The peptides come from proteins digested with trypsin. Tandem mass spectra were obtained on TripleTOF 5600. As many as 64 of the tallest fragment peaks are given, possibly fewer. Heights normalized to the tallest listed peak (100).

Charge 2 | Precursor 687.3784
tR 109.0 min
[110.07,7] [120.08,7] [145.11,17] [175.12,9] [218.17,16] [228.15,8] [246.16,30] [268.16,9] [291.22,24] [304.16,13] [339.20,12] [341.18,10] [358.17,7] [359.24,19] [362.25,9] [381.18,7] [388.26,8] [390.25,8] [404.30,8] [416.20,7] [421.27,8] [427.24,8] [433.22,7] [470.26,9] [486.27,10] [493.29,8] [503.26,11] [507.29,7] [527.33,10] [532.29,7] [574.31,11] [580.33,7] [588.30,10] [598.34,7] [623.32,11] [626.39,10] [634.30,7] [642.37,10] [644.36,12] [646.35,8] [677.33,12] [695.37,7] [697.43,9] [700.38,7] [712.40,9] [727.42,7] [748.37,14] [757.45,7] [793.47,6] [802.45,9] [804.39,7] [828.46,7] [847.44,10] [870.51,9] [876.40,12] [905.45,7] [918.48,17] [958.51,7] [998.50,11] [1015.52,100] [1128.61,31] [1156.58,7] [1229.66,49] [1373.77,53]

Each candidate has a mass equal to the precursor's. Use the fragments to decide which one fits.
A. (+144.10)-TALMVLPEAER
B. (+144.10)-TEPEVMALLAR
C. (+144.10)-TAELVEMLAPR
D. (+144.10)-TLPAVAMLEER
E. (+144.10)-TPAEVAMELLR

D
Count of matched b and y ions: 4 for A, 6 for B, 4 for C, 13 for D and 4 for E.

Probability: 99%
Peak labels: 145.11 [tag ion] | 175.12 [y1] | 218.17 [a1] | 246.16 [b1] | 268.16 [int(PAV)] | 304.16 [y2] | 339.20 [int(PAVA)] | 359.24 [b2] | 527.33 [b4] | 677.33 [y5] | 697.43 [b6] | 748.37 [y6] | 828.46 [b7] | 847.44 [y7] | 918.48 [y8] | 998.50 [y9-NH3] | 1015.52 [y9] | 1128.61 [y10]